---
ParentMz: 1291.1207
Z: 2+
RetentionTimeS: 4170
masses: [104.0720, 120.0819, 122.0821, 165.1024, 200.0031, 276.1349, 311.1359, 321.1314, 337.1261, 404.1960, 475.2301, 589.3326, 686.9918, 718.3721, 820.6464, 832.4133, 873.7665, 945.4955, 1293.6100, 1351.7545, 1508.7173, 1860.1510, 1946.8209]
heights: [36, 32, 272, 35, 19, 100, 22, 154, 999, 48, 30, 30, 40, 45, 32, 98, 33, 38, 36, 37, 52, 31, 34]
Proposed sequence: FQQAQNDLQSQNYALNESNQLK [strong, 90%]
PTMs: none
Error: +2.5 ppm
Share of listed intensity explained: 21%
Protein: Uncharacterized protein (GSPATT00010783001, A0CUZ8)
Measured neutral mass: 2580.227 Da
Residues the ladder does not order: F1-Q2, Q5-Q9, S10-A14, S18-K22
Peak annotations: b2 at 276.1349, y7 at 832.4133, y13 at 1508.7173, b3 at 404.1960, y6 at 718.3721, y8 at 945.4955, Imm-F at 120.0819, y5 at 589.3326, b4 at 475.2301

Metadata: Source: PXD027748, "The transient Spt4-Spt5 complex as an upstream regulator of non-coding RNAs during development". The sample was prepared from Paramecium tetraurelia. For digestion, trypsin was used. Which instrument? Q Exactive.